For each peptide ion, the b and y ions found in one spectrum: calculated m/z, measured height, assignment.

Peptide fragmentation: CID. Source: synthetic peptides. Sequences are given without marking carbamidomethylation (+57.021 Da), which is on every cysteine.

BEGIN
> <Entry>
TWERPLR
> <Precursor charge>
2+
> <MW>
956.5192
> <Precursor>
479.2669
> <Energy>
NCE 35
MZ;rel. int.;assignment
175.119;5073;y1
271.182;10000;y4++
287.143;145;b4++
288.203;4492;y2
335.669;1014;b5++
385.256;6958;y3
392.211;145;b6++
417.177;724;b3
428.743;2029;y6++
541.357;870;y4
573.278;3188;b4
670.331;1160;b5
783.415;6523;b6
END

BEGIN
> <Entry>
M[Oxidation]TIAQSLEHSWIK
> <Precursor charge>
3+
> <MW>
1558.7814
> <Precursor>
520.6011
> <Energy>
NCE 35
MZ;rel. int.;assignment
249.090;1428;b2
260.197;220;y2
335.687;769;y5++
362.174;879;b3
400.208;439;y6++
433.212;110;b4
446.276;330;y3
456.751;549;y7++
500.267;3186;y8++
533.308;439;y4
564.296;1758;y9++
599.814;6592;y10++
648.302;110;b6
650.803;330;b11++
656.356;10000;y11++
670.367;769;y5
707.345;2307;b12++
799.410;659;y6
999.526;220;y8
END

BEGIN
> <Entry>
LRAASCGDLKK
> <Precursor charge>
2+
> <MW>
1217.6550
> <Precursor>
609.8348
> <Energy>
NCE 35
MZ;rel. int.;assignment
270.192;400;b2
275.208;600;y2
341.230;100;b3
388.292;3301;y3
412.267;400;b4
416.193;300;b8++
499.299;400;b5
536.782;400;b10++
553.293;100;y10++
560.340;300;y5
659.329;400;b6
716.351;200;b7
807.403;200;y7
831.378;10000;b8
878.440;100;y8
944.462;5898;b9
949.477;500;y9
1072.557;3301;b10
END

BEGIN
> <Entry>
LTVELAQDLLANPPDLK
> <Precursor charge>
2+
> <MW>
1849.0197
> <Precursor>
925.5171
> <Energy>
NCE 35
MZ;rel. int.;assignment
375.224;100;y3
472.277;300;y4
569.329;10000;y5
627.371;200;b6
683.372;3401;y6
754.409;2200;y7
755.430;700;b7
867.493;700;y8
868.975;400;y16++
870.457;200;b8
980.578;300;y9
983.541;500;b9
1095.604;500;y10
1096.625;1400;b10
1167.662;2100;b11
1223.663;500;y11
1281.705;6899;b12
1294.700;400;y12
1378.758;100;b13
1407.784;100;y13
1590.837;100;b15
1703.921;100;b16
END

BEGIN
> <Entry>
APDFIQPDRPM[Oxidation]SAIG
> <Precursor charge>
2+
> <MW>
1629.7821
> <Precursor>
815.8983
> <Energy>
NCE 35
MZ;rel. int.;assignment
284.124;300;b3
431.193;700;b4
431.708;300;y8++
494.228;100;y5
544.277;1899;b5
569.288;100;b10++
591.281;600;y6
600.806;600;y11++
642.806;400;b11++
672.335;4600;b6
674.340;200;y12++
686.322;900;b12++
721.840;7002;b13++
747.382;1000;y7
769.388;1400;b7
778.382;5601;b14++
780.380;700;y14++
862.409;200;y8
884.415;1300;b8
959.461;10000;y9
1040.516;1300;b9
1087.520;3501;y10
1200.604;1200;y11
1284.604;300;b11
1347.673;300;y12
1371.636;100;b12
1442.673;200;b13
1462.699;200;y13
END

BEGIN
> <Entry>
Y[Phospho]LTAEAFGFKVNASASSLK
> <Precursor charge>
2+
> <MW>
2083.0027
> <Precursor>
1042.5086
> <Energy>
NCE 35
MZ;rel. int.;assignment
347.229;700;y3
357.121;700;b2
434.261;1100;y4
458.169;1200;b3
505.298;1500;y5
529.206;600;b4
592.330;2200;y6
604.773;200;b10++
604.835;400;y12++
654.307;400;b11++
658.248;1000;b5
663.367;1801;y7
678.370;700;y13++
711.329;1400;b12++
713.888;2700;y14++
729.286;1200;b6
746.847;900;b13++
777.410;5898;y8
778.409;5098;y15++
790.363;300;b14++
813.928;4299;y16++
825.882;500;b15++
864.452;7500;y17++
869.398;400;b16++
876.354;6802;b7
912.914;400;b17++
920.994;600;y18++
933.375;1300;b8
969.456;700;b18++
1004.573;6602;y10
1080.444;2400;b9
1151.642;2400;y11
1208.539;10000;b10
1307.607;1400;b11
1355.732;5898;y13
1421.650;900;b12
1426.769;5498;y14
1492.687;1000;b13
1555.812;1801;y15
1579.719;400;b14
1626.849;300;y16
1650.756;700;b15
1737.788;200;b16
1824.820;300;b17
1937.904;300;b18
END